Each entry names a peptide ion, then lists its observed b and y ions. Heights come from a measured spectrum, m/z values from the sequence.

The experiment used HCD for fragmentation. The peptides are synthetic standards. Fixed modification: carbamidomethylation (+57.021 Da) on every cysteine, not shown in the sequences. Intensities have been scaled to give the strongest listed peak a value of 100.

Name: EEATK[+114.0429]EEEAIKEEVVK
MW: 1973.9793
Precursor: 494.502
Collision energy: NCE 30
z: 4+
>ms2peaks
147.113 ... 53.0 y1
173.128 ... 5.0 y3++
246.181 ... 22.0 y2
259.092 ... 24.0 b2
330.130 ... 8.0 b3
345.250 ... 9.0 y3
366.219 ... 27.0 y6++
422.761 ... 20.0 y7++
458.279 ... 63.0 y8++
474.292 ... 13.0 y4
501.239 ... 5.0 b12+++
515.610 ... 28.0 y12+++
522.800 ... 66.0 y9++
549.293 ... 50.0 y13+++
572.972 ... 20.0 y14+++
587.322 ... 65.0 y10++
603.335 ... 41.0 y5
610.299 ... 5.0 b15+++
651.843 ... 100.0 y11++
731.430 ... 56.0 y6
772.912 ... 16.0 y12++
823.436 ... 3.0 y13++
844.514 ... 16.0 y7
915.551 ... 10.0 y8
1044.594 ... 4.0 y9
$$$$

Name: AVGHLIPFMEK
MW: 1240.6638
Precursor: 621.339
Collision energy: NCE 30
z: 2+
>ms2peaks
147.113 ... 31.0 y1
171.113 ... 8.0 b2
228.134 ... 2.0 b3
276.155 ... 19.0 y2
344.711 ... 2.0 b7++
365.193 ... 29.0 b4
407.196 ... 15.0 y3
478.277 ... 44.0 b5
507.776 ... 41.0 y8++
536.286 ... 67.0 y9++
554.264 ... 5.0 y4
585.821 ... 11.0 y10++
591.361 ... 56.0 b6
651.317 ... 100.0 y5
764.401 ... 46.0 y6
835.482 ... 15.0 b8
877.485 ... 51.0 y7
966.523 ... 10.0 b9
1014.544 ... 5.0 y8
1071.566 ... 22.0 y9
1095.566 ... 9.0 b10
$$$$

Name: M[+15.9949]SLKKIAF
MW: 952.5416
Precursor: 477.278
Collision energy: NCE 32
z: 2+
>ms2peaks
166.086 ... 100.0 y1
235.075 ... 17.0 b2
237.123 ... 48.0 y2
238.631 ... 3.0 b4++
348.159 ... 21.0 b3
350.207 ... 7.0 y3
360.244 ... 5.0 y6++
394.739 ... 26.0 b7++
403.760 ... 21.0 y7++
476.254 ... 39.0 b4
478.302 ... 14.0 y4
604.349 ... 16.0 b5
606.397 ... 23.0 y5
717.433 ... 20.0 b6
719.481 ... 12.0 y6
788.470 ... 7.0 b7
806.513 ... 12.0 y7
$$$$

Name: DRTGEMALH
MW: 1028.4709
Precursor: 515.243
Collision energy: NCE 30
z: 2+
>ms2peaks
156.077 ... 100.0 y1
269.161 ... 11.0 y2
272.135 ... 1.0 b2
340.198 ... 3.0 y3
381.166 ... 2.0 b7++
457.729 ... 16.0 y8++
471.238 ... 2.0 y4
559.247 ... 6.0 b5
690.288 ... 7.0 b6
758.350 ... 2.0 y7
761.325 ... 31.0 b7
874.409 ... 60.0 b8
$$$$

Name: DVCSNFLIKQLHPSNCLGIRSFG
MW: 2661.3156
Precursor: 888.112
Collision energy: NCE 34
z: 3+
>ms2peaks
215.103 ... 21.9 b2
223.108 ... 2.7 y2
375.133 ... 21.9 b3
462.165 ... 2.7 b4
466.241 ... 5.5 y4
576.208 ... 2.7 b5
579.325 ... 2.7 y5
604.298 ... 23.3 y11++
636.346 ... 15.1 y6
672.828 ... 5.5 y12++
723.277 ... 11.0 b6
749.430 ... 12.3 y7
793.399 ... 5.5 y14++
836.361 ... 2.7 b7
857.446 ... 24.7 y15++
909.461 ... 9.6 y8
913.988 ... 15.1 y16++
970.530 ... 13.7 y17++
1023.504 ... 13.7 y9
1044.065 ... 5.5 y18++
1101.086 ... 6.8 y19++
1110.536 ... 15.1 y10
1144.602 ... 12.3 y20++
1205.598 ... 4.1 b10
1207.589 ... 100.0 y11
1224.617 ... 9.6 y21++
1344.648 ... 16.4 y12
1457.732 ... 2.7 y13
$$$$

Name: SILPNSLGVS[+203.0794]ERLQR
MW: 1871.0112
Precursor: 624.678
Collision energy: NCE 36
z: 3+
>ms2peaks
175.119 ... 7.0 y1
201.123 ... 35.0 b2
314.207 ... 4.0 b3
416.262 ... 2.0 y3
572.363 ... 1.0 y4
574.307 ... 9.0 y8++
630.849 ... 6.0 y9++
674.365 ... 15.0 y10++
731.386 ... 23.0 y11++
779.913 ... 100.0 y12++
836.455 ... 24.0 y13++
$$$$

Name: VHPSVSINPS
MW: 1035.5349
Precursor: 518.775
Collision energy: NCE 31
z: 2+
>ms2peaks
203.103 ... 100.0 y2
237.135 ... 27.0 b2
317.146 ... 5.0 y3
421.219 ... 2.0 b4
520.288 ... 5.0 b5
607.320 ... 10.0 b6
720.404 ... 8.0 b7
800.415 ... 1.0 y8
834.447 ... 28.0 b8
$$$$

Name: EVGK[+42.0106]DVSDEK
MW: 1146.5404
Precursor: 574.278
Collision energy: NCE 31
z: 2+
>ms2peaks
147.113 ... 18.0 y1
229.118 ... 10.0 b2
276.155 ... 28.0 y2
286.140 ... 6.0 b3
391.182 ... 12.0 y3
431.711 ... 11.0 y7++
460.222 ... 11.0 y8++
478.214 ... 49.0 y4
509.756 ... 5.0 y9++
577.283 ... 28.0 y5
692.310 ... 100.0 y6
862.415 ... 10.0 y7
919.437 ... 90.0 y8
1018.505 ... 2.0 y9
$$$$